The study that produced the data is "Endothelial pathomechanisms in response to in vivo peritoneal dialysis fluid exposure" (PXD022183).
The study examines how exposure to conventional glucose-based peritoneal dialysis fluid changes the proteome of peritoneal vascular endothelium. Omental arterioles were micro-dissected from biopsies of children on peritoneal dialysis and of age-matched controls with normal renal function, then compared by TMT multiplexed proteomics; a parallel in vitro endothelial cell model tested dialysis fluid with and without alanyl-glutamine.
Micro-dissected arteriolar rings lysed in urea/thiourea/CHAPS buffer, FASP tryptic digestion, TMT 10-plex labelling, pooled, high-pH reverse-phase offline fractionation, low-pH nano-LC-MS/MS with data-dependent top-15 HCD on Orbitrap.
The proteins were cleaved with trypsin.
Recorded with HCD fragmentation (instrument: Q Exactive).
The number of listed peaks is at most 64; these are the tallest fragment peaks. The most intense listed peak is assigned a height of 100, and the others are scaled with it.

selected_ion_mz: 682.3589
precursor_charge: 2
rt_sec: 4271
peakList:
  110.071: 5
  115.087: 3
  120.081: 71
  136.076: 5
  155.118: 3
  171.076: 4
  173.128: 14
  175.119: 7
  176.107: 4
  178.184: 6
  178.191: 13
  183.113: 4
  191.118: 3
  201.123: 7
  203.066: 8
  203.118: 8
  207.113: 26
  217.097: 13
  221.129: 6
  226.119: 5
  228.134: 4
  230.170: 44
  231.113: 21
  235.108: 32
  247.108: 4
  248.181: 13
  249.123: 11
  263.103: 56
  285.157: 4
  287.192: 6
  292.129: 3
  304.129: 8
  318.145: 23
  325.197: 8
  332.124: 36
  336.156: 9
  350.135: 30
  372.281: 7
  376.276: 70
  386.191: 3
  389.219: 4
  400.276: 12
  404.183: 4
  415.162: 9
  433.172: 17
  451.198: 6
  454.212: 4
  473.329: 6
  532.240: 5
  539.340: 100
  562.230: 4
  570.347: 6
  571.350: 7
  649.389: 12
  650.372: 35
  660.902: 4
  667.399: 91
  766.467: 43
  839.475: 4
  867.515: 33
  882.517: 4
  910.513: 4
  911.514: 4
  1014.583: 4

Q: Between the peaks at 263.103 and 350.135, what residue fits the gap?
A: The gap is 87.032, which matches serine (S), residue mass 87.032.

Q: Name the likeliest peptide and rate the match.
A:
  FDSFTVQYK[TMT6plex], probability 0.99

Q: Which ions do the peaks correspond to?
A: 120.081 [F immonium] | 136.076 [Y immonium] | 173.128 [int(TV-CO)] | 183.113 [int(TV-H2O)] | 201.123 [int(TV)] | 203.066 [int(DS)] | 221.129 [int(FT-CO)] | 228.134 [int(VQ)] | 230.170 [cleaved tag] | 231.113 [int(FT-H2O)] | 235.108 [a2] | 249.123 [int(FT)] | 263.103 [b2] | 292.129 [int(QY)] | 318.145 [int(SFT-H2O)] | 332.124 [b3-H2O] | 336.156 [int(SFT)] | 350.135 [b3] | 376.276 [y1] | 539.340 [y2] | 649.389 [y3-H2O] | 650.372 [y3-NH3] | 667.399 [y3] | 766.467 [y4] | 867.515 [y5] | 1014.583 [y6]

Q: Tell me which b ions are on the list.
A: b2 and b3.

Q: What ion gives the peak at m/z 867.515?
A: The peak at m/z 867.515 belongs to y5, i.e. the last 5 residues (TVQYK), charge 1+.

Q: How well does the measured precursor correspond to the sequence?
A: Taking 682.3584 as the calculated m/z, the error equals +0.7 ppm.